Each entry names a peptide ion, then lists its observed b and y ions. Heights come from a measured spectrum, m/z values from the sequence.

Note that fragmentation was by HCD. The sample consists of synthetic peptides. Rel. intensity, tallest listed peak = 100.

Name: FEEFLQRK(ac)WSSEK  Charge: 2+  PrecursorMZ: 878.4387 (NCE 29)
147.11|80 y1 / 276.16|11 y2 / 277.12|60 b2 / 363.19|44 y3 / 406.16|49 b3 / 450.22|73 y4 / 553.23|11 b4 / 560.79|8 b8++
636.30|34 y5 / 675.86|81 y10++ / 697.35|10 b10++ / 740.38|100 y11++ / 740.86|43 b11++ / 804.90|36 y12++ / 950.47|14 b7 / 962.51|28 y7
1090.56|15 y8 / 1120.58|27 b8 / 1203.65|24 y9 / 1306.66|61 b9 / 1350.72|12 y10 / 1393.69|38 b10 / 1479.76|12 y11 / 1480.72|27 b11
1609.76|47 b12

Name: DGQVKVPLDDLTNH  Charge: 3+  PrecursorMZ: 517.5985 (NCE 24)
156.08|44 y1 / 173.06|13 b2 / 186.09|3 y3++ / 242.63|7 y4++ / 270.12|9 y2 / 300.14|6 y5++ / 301.11|31 b3 / 314.18|4 b6++
357.66|10 y6++ / 362.70|71 b7++ / 371.17|47 y3 / 400.18|15 b4 / 419.25|7 b8++ / 462.72|46 y8++ / 476.76|4 b9++ / 484.25|26 y4
512.26|21 y9++ / 528.28|7 b5 / 534.27|4 b10++ / 576.31|40 y10++ / 599.28|47 y5 / 625.84|65 y11++ / 627.35|81 b6 / 689.87|10 y12++
714.31|100 y6 / 724.40|10 b7 / 827.39|7 y7 / 837.48|9 b8 / 924.44|26 y8 / 1067.54|9 b10

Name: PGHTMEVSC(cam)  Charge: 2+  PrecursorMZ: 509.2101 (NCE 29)
155.08|2 b2 / 179.05|100 y1 / 266.08|100 y2 / 292.14|9 b3 / 327.14|10 b6++ / 365.15|5 y3 / 376.67|6 b7++ / 393.19|10 b4
420.19|4 b8++ / 524.23|10 b5 / 653.27|48 b6 / 752.34|31 b7 / 839.37|16 b8

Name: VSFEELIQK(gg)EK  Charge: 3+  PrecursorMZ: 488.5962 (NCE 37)
147.11|12 y1 / 187.11|25 b2 / 276.16|19 y2 / 334.18|3 b3 / 380.22|2 y5++ / 463.22|11 b4 / 518.29|100 y3 / 592.26|17 b5
646.35|90 y4 / 659.34|3 b10++ / 705.35|6 b6 / 759.44|69 y5 / 872.52|27 y6 / 1001.56|22 y7 / 1130.61|16 y8

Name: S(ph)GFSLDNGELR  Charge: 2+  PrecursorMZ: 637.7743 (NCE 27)
175.12|4 y1 / 225.03|2 b2 / 288.20|8 y2 / 372.10|25 b3 / 417.25|2 y3 / 452.23|2 y8++ / 459.13|5 b4 / 474.27|8 y4
525.76|3 y9++ / 588.31|16 y5 / 703.34|44 y6 / 816.42|24 y7 / 903.45|100 y8 / 1050.52|1 y9 / 1107.54|1 y10

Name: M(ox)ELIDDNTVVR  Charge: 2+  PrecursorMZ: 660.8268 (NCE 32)
175.12|15 y1 / 274.19|7 y2 / 277.09|61 b2 / 373.26|4 y3 / 390.17|86 b3 / 474.30|4 y4 / 503.25|3 b4 / 588.35|26 y5
703.37|29 y6 / 818.40|100 y7 / 931.48|91 y8 / 1044.57|45 y9 / 1173.61|8 y10

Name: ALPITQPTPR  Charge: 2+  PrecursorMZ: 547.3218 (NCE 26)
185.13|3 b2 / 282.18|1 b3 / 455.26|100 y8++ / 470.27|10 y4 / 598.33|3 y5 / 699.38|16 y6 / 812.46|3 y7 / 909.52|15 y8

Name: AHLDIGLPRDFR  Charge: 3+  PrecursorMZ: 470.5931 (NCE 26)
175.12|1 y1 / 209.10|44 b2 / 322.19|35 y2 / 430.74|3 y7++ / 437.21|5 y3 / 487.28|32 y8++ / 544.80|33 y9++ / 601.34|100 y10++
607.32|2 b6 / 669.87|3 y11++